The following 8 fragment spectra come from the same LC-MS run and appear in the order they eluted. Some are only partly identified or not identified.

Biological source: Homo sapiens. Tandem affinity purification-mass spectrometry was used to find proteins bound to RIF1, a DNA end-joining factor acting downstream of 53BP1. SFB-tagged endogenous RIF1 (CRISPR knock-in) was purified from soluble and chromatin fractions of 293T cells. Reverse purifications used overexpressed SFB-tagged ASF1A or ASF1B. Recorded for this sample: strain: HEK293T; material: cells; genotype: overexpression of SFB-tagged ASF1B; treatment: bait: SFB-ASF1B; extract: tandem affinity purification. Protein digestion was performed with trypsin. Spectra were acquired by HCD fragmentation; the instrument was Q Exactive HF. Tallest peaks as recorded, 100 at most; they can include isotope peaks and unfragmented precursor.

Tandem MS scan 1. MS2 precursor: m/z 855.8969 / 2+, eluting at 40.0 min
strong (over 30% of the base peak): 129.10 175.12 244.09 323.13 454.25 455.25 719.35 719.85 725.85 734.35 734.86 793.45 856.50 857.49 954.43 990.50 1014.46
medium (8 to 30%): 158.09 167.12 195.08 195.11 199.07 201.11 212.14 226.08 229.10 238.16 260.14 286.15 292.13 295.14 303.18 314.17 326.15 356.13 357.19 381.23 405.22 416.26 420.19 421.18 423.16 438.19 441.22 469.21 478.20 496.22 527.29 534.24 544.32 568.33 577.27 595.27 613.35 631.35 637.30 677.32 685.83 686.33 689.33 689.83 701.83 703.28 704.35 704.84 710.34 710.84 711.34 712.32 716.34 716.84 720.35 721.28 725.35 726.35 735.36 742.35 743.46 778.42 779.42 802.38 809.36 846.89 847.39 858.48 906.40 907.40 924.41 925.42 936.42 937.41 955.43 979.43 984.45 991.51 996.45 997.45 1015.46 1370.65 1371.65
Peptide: ENPPMKPDFSQLQR + an aluminium ion in place of three protons (+23.958 Da) (site open), 90%
What each peak is:
mz,ion
158.09,y(1)-NH3
175.12,y(1)
226.08,b(2)-H2O
244.09,b(2)
286.15,y(2)-NH3
303.18,y(2)
323.13,b(3)-H2O
326.15,int(PPM)
357.19,int(PMK)
416.26,y(3)
420.19,b(4)-H2O
421.18,b(4)-NH3
438.19,b(4)
454.25,int(PPMK)
455.25,int(PPMK) isotope
527.29,y(4)-NH3
544.32,y(4)
613.35,y(5)-H2O
631.35,y(5)
637.30,y(10)++
685.83,y(11)++
686.33,y(11)++ isotope
725.35,y(12)-H2O++
725.85,y(12)-H2O++ isotope
726.35,y(12)-H2O++ 2nd isotope
734.35,y(12)++
734.86,y(12)++ isotope
735.36,y(12)++ 2nd isotope
778.42,y(6)
779.42,y(6) isotope
846.89,parent-H2O++
847.39,parent-H2O++ isotope
996.45,y(8)-H2O
997.45,y(8)-H2O isotope
1014.46,y(8)
1015.46,y(8) isotope
1370.65,y(11)
1371.65,y(11) isotope

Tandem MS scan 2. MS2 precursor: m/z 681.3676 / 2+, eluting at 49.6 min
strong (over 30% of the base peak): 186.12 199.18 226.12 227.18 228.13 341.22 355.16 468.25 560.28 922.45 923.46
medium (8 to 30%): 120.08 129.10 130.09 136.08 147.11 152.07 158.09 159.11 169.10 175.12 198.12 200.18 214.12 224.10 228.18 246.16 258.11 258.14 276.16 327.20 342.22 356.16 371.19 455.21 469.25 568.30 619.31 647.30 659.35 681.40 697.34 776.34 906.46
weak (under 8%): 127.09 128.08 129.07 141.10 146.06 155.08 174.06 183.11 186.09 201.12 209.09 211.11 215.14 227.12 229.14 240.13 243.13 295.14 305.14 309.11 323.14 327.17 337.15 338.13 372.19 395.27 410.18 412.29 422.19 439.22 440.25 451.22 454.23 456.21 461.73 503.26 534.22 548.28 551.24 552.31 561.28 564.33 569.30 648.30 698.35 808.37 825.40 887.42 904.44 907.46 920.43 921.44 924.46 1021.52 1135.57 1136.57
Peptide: unassigned

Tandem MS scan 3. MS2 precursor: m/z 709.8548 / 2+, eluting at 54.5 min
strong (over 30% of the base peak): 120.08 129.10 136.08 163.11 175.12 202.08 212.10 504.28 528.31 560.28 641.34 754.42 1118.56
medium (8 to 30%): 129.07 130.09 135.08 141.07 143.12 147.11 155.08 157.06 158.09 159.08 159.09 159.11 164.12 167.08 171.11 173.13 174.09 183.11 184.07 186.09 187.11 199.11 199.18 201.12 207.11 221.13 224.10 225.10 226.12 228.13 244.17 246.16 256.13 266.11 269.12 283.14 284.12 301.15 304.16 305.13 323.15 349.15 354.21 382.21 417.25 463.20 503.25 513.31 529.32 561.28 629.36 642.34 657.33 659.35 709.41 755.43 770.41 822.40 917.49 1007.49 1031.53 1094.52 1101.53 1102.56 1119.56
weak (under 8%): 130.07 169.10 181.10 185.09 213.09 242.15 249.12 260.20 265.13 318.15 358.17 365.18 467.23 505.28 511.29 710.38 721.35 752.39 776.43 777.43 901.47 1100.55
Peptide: no confident match

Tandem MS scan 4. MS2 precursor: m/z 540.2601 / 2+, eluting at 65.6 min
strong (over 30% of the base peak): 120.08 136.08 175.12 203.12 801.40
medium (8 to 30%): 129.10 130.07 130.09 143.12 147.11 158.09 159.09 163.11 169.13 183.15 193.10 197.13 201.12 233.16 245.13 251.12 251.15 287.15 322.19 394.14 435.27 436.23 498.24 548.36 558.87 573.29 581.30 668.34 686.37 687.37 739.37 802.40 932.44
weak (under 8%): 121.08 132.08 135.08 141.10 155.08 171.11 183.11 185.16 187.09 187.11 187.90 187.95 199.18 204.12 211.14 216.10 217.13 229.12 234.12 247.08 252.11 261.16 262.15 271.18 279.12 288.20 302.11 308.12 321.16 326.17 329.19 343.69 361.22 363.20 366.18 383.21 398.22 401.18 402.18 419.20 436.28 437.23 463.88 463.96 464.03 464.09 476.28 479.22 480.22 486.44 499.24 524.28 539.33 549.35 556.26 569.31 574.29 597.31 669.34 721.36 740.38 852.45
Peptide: FMDLHNFR, 99%
Bonds covered: 7 of 7 | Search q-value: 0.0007 | Termini: one end was not made by the enzyme | Order not shown by the fragments: none
What each peak is:
mz,ion
120.08,imm(F)
121.08,imm(F) isotope
158.09,y(1)-NH3
175.12,y(1)
251.12,a(2)
279.12,b(2)
287.15,y(4)++
322.19,y(2)
343.69,y(5)++
366.18,int(DLH)
394.14,b(3)
419.20,y(3)-NH3
436.23,y(3)
437.23,y(3) isotope
480.22,int(DLHN)
556.26,y(4)-NH3
573.29,y(4)
574.29,y(4) isotope
686.37,y(5)
687.37,y(5) isotope
801.40,y(6)
802.40,y(6) isotope
932.44,y(7)

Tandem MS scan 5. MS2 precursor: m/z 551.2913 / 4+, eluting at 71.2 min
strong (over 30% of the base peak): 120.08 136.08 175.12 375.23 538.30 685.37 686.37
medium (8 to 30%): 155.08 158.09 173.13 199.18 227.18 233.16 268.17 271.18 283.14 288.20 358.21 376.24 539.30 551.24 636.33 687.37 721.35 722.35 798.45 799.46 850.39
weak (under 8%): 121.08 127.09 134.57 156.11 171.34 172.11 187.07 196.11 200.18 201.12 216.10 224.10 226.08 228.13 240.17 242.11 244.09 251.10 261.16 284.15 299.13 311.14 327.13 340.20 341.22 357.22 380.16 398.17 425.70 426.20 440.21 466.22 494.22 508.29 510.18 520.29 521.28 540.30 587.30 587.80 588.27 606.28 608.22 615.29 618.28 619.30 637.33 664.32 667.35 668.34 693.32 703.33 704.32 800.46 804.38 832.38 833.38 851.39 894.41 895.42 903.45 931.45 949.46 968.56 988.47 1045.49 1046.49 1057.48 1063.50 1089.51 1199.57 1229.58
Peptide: LLNETLGEVGSPGLLFYSLR, carrying an aluminium ion in place of three protons (+23.958 Da) at an undetermined site, 90%
What each peak is:
mz,ion
120.08,imm(F)
121.08,imm(F) isotope
127.09,int(PG-CO)
136.08,imm(Y)
155.08,int(PG)
158.09,y(1)-NH3
173.13,int(SL-CO)
175.12,y(1)
187.07,int(GE)
199.18,a(2)
200.18,a(2) isotope
201.12,int(SL)
224.10,int(GSP-H2O)
227.18,b(2)
228.13,int(LN)
233.16,int(LF-CO)
242.11,int(GSP)
251.10,int(YS)
261.16,int(LF)
268.17,int(PGL)
271.18,y(2)-NH3
283.14,int(FY-CO)
284.15,int(FY-CO) isotope
288.20,y(2)
299.13,int(GSPG)
311.14,int(FY)
341.22,b(3)
357.22,y(3)-H2O
358.21,y(3)-NH3
375.23,y(3)
376.24,y(3) isotope
466.22,a(4)
494.22,b(4)
520.29,y(4)-H2O
521.28,y(4)-NH3
538.30,y(4)
539.30,y(4) isotope
540.30,y(4) 2nd isotope
667.35,y(5)-H2O
668.34,y(5)-NH3
685.37,y(5)
686.37,y(5) isotope
687.37,y(5) 2nd isotope
798.45,y(6)
799.46,y(6) isotope
800.46,y(6) 2nd isotope
894.41,b(8)
895.42,b(8) isotope
968.56,y(8)

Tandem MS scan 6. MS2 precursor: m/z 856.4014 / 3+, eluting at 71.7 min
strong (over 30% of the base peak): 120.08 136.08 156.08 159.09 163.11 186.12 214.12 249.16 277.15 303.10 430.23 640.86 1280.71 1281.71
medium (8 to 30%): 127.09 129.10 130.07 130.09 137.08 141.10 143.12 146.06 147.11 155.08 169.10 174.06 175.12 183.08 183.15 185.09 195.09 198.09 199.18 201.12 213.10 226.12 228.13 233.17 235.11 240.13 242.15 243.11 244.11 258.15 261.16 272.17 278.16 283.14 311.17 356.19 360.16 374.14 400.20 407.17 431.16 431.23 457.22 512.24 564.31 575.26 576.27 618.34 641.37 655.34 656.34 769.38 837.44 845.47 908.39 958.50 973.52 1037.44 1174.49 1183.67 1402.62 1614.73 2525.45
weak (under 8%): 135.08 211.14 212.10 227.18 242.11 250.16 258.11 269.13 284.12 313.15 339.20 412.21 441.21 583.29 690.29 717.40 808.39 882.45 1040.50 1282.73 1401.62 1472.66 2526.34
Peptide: NVWGYFSVAAAGGLHEFADSQFGH, 99%
Bonds covered: 15 of 23 | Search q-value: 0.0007 | Termini: one end was not made by the enzyme | Order not shown by the fragments: N1-V2, Y5-V8, G12-L14, F17-A18
What each peak is:
mz,ion
120.08,imm(F)
136.08,imm(Y)
137.08,imm(Y) isotope
156.08,y(1)
159.09,imm(W)
186.12,a(2)
195.09,y(2)-H2O
213.10,y(2)
214.12,b(2)
228.13,int(GGL)
240.13,int(SVA-H2O)
242.15,int(VAA)
258.15,int(SVA)
360.16,y(3)
400.20,b(3)
407.17,int(WGY)
457.22,b(4)
575.26,y(5)
690.29,y(6)
908.39,y(8)
1037.44,y(9)
1040.50,b(20)++
1174.49,y(10)
1401.62,y(13)
1402.62,y(13) isotope
1472.66,y(14)
1614.73,y(16)

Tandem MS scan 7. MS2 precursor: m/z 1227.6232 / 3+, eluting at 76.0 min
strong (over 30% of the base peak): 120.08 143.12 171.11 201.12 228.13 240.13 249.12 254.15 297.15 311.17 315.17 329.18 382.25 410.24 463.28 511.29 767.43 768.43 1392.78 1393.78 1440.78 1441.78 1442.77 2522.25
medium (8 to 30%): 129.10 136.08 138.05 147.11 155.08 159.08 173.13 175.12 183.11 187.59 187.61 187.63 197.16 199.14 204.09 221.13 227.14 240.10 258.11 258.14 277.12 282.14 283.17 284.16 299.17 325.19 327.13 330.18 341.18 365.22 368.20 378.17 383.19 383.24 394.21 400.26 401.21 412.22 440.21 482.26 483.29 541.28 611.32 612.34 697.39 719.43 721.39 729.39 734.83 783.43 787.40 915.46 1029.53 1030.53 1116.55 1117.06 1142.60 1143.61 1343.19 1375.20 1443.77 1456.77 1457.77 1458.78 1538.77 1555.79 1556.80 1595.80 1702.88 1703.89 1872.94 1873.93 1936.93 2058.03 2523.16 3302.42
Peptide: GIGTVTFEQSIEAVQAISM[Oxidation]FN[Deamidated]GQLLFDRPMHVK, 85%
Bonds covered: 13 of 32 | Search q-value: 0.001 | Order not shown by the fragments: G1-I2, V5-I17, S18-M19, G22-L24, F26-D27, P29-M30, H31-V32
What each peak is:
mz,ion
120.08,imm(F)
129.10,y(1)-H2O
143.12,a(2)
147.11,y(1)
171.11,b(2)
228.13,b(3)
240.13,int(GTV-H2O)
258.14,int(GTV)
299.17,int(AVQ)
311.17,b(4)-H2O
329.18,b(4)
378.17,int(TFE)
383.24,y(3)
410.24,b(5)-H2O
511.29,b(6)-H2O
611.32,y(5)
767.43,y(6)
768.43,y(6) isotope
787.40,b(8)-H2O
915.46,b(9)-H2O
1029.53,y(8)
1030.53,y(8) isotope
1116.55,b(11)-NH3
1142.60,y(9)
1143.61,y(9) isotope
1440.78,y(12)
1441.78,y(12) isotope
1538.77,y(13)-NH3
1555.79,y(13)
1556.80,y(13) isotope
1702.88,y(14)
1703.89,y(14) isotope
1872.94,y(16)-CH4SO
1873.93,y(16)-CH4SO isotope
1936.93,y(16)

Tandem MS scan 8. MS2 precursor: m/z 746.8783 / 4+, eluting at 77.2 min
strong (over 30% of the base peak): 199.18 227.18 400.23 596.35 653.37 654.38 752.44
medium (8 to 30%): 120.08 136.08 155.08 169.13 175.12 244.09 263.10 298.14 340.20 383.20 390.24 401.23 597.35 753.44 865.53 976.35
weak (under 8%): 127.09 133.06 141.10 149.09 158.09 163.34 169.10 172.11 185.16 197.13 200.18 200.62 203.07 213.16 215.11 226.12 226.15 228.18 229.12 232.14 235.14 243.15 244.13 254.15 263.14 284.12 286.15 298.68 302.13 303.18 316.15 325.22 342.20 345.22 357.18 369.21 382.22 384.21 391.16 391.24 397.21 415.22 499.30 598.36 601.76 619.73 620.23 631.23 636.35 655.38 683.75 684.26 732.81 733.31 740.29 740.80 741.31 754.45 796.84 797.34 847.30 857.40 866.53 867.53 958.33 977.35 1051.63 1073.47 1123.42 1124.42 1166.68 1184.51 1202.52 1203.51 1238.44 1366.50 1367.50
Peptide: IIYVGSAESEEFDQILDSVLVGPVPAGR and an aluminium ion in place of three protons (+23.958 Da), position not fixed by the fragments, 90%
What each peak is:
mz,ion
120.08,imm(F)
127.09,int(GP-CO)
136.08,imm(Y)
141.10,int(PA-CO)
155.08,int(GP)
158.09,y(1)-NH3
169.10,int(PA)
169.13,int(PV-CO)
175.12,y(1)
185.16,int(VL-CO)
197.13,int(PV)
199.18,a(2)
200.18,a(2) isotope
200.62,y(4)++
203.07,int(DS)
213.16,int(VL)
215.11,y(2)-NH3
226.12,int(PAG)
227.18,b(2)
228.18,b(2) isotope
229.12,int(LD)
232.14,y(2)
235.14,int(YV-CO)
244.09,int(DQ)
244.13,int(VGS)
254.15,int(VGP)
263.10,int(FD)
263.14,int(YV)
284.12,int(DSV-H2O)
286.15,y(3)-NH3
298.14,int(LDS-H2O)
298.68,y(6)++
302.13,int(DSV)
303.18,y(3)
316.15,int(LDS)
342.20,int(ILD)
357.18,int(DQI)
382.22,y(4)-H2O
383.20,y(4)-NH3
384.21,y(4)-NH3 isotope
390.24,b(3)
391.16,int(FDQ)
391.24,b(3) isotope
400.23,y(4)
401.23,y(4) isotope
415.22,int(LDSV)
499.30,y(5)
596.35,y(6)
597.35,y(6) isotope
598.36,y(6) 2nd isotope
636.35,y(7)-NH3
653.37,y(7)
654.38,y(7) isotope
655.38,y(7) 2nd isotope
752.44,y(8)
753.44,y(8) isotope
754.45,y(8) 2nd isotope
857.40,b(8)
865.53,y(9)
866.53,y(9) isotope
867.53,y(9) 2nd isotope
1051.63,y(11)
1073.47,b(10)
1184.51,b(11)-H2O
1202.52,b(11)
1203.51,b(11) isotope